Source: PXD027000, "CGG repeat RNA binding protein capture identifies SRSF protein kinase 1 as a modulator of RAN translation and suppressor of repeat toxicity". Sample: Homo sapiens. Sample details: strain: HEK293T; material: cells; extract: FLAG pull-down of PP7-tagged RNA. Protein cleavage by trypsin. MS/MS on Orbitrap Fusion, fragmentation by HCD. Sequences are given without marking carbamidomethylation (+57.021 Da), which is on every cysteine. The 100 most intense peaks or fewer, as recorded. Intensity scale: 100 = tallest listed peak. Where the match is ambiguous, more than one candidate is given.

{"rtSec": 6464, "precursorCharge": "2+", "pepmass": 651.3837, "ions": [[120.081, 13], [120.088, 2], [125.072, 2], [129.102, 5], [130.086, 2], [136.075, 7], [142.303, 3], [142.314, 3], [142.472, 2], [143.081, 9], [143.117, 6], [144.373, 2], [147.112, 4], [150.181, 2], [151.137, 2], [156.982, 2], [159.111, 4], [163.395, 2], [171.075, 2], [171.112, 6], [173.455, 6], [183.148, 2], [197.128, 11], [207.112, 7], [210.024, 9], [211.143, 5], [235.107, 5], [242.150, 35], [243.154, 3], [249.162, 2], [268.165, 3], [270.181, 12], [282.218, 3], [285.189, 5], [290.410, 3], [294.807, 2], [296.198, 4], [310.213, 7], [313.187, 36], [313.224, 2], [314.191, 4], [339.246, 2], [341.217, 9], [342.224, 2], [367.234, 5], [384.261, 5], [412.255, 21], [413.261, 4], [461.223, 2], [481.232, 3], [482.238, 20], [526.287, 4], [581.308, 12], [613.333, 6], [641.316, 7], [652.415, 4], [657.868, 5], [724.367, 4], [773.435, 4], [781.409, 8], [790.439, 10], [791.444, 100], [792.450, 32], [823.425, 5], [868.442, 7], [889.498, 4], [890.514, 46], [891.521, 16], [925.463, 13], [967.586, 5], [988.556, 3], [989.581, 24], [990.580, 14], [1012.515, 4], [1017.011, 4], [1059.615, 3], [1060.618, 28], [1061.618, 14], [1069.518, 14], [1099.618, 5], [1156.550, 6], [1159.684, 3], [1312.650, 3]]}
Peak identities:
y7	791.444
y8	890.514
b4	313.187
b3	242.150
y7 M+1	792.450
y10	1060.618
y9	989.581
b5	412.255
y4	482.238
y8 M+1	891.521
y10 M+1	1061.618
y9 M+1	990.580
y5	581.308
internal VAV	270.181
internal VP	197.128
b2	143.081
internal AVAV	341.217
internal PLVSED	641.316
internal VPL	310.213
internal AV-28	143.117
internal AV	171.112
internal PL	211.143
a4	285.189
internal AVVP	367.234
a5	384.261
b5 M+1	413.261
y7-18	773.435
internal VVP	296.198
internal PLVSE	526.287
b4 M+1	314.191
b3 M+1	243.154
y11	1159.684
internal AVAV M+1	342.224
internal PL-28	183.148
y1	151.137
b2-18	125.072
Rank 1: AAVAVVPLVSEDK[Label:2H(4)]
Match confidence: 0.99
Theoretical neutral mass: 1300.7540 Da; Precursor error: -0.9 ppm; Source protein: Zinc finger CCCH domain-containing protein 11A (ZC3H11A, O75152); Protein's organism: Homo sapiens; Measured neutral mass: 1300.753 Da; Residues the ladder does not order: P7-L8, S10-D12